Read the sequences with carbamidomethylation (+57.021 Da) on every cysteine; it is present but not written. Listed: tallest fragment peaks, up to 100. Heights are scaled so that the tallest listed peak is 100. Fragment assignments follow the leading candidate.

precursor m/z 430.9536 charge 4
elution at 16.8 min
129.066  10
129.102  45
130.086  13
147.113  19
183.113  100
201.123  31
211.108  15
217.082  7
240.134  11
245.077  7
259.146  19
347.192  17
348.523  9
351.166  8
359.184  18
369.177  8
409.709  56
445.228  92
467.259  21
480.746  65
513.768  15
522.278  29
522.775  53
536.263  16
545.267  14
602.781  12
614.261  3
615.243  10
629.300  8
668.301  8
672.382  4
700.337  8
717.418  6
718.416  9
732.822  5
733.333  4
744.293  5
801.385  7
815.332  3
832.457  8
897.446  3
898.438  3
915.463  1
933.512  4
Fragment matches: y3+++ at 130.086 | y4++ at 259.146 | y6++ at 359.184 | y7++ at 409.709 | y8++ at 445.228 | y9++ at 480.746 | y10++ at 545.267 | y11++ at 602.781 | y12++ at 668.301 | y13++ at 732.822 | y5-NH3 at 629.300 | y6-NH3 at 700.337 | y7-NH3 at 801.385 | y10-H2O++ at 536.263 | b2-NH3 at 240.134 | b3-NH3 at 369.177 | b5-H2O at 614.261 | b5-NH3 at 615.243 | b6-NH3 at 744.293 | int(DE-CO) at 217.082 | int(DE) at 245.077
Best match: QKEMDEAATAEERGR
ID confidence: confident, 99%
PTMs: none
Formula: C67H113N23O28S
Error: +0.4 ppm
Share of listed intensity explained: 49%
Backbone bonds with an ion: 10 of 14
Source protein: Eukaryotic translation initiation factor 4 gamma 1 (EIF4G1, Q04637)
Residues: 865-879
Organism: Homo sapiens
Residues the ladder does not order: Q1-K2, A10-E11, R13-R15

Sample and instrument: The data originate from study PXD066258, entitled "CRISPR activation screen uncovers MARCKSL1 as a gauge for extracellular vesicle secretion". Source species: Homo sapiens. The sample was digested using trypsin. The peptide ions were fragmented by HCD.